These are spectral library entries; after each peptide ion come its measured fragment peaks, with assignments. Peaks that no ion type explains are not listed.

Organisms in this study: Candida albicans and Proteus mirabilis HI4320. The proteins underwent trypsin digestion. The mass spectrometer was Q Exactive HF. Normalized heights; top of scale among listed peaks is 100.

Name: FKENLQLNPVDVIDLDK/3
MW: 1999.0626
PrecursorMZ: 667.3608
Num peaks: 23
120.081 100 immonium F
129.102 98 y(1)-H2O
130.086 31 y(1)-NH3
147.113 27 y(1)
262.139 25 y(2)
276.169 14 b(2)
312.153 70 internal PVD
328.187 16 internal DVI
356.194 15 internal NLQ
375.224 36 y(3)
411.224 49 internal PVDV
443.217 22 internal DVID
490.251 37 y(4)
603.334 37 y(5)
632.343 20 b(5)
639.332 19 internal PVDVID
702.402 22 y(6)
743.385 38 b(6)-NH3
817.431 69 y(7)
916.504 21 y(8)
987.537 15 b(8)
1013.556 19 y(9)
1014.554 23 y(9)+i
ID confidence: firm, 99%

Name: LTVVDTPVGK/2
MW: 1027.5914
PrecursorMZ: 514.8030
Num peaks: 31
129.102 57 y(1)-H2O
130.086 11 y(1)-NH3
147.112 15 y(1)
171.112 9 internal TP-CO
171.149 30 internal VV-CO
173.128 51 internal TV-CO
183.113 9 internal TV-H2O
186.124 10 y(2)-H2O
187.144 53 a(2)
197.128 61 b(2)-H2O
199.107 7 internal TP
199.144 9 internal VV
201.123 16 internal TV
204.134 56 y(2)
215.138 32 b(2)
217.081 7 internal DT
242.150 5 y(5)-H2O²⁺
254.149 11 internal PVG
296.194 21 b(3)-H2O
303.204 9 y(3)
316.150 5 internal VDT
382.244 11 y(4)-H2O
400.254 100 y(4)
413.200 7 internal VDTP
415.216 6 internal TVVD
483.292 7 y(5)-H2O
501.302 37 y(5)
598.317 8 y(6)-H2O
616.328 28 y(6)
715.396 27 y(7)
814.467 18 y(8)
ID confidence: firm, 99%

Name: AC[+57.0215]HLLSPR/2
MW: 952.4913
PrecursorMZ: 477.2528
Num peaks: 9
158.092 16 y(1)-NH3
175.119 43 y(1)
255.146 100 y(2)-NH3
272.172 57 y(2)
369.135 8 b(3)
468.246 7 precursor-H2O²⁺
472.291 29 y(4)
585.370 28 y(5)
722.427 12 y(6)
ID confidence: firm, 99%

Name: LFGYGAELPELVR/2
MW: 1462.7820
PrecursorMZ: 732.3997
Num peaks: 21
120.081 100 immonium F
136.076 66 immonium Y
175.120 34 y(1)
193.096 14 internal GY-CO
221.092 8 internal GY
227.102 15 internal PE
233.165 61 a(2)
243.132 7 internal EL
257.163 6 y(2)-NH3
258.110 10 internal GAE
261.159 24 b(2)
278.114 12 internal GYG
318.183 17 b(3)
387.268 9 y(3)
596.337 12 y(5)-NH3
613.366 38 y(5)
726.449 25 y(6)
855.492 21 y(7)
926.535 11 y(8)
983.555 43 y(9)
1203.635 28 y(11)
ID confidence: firm, 99%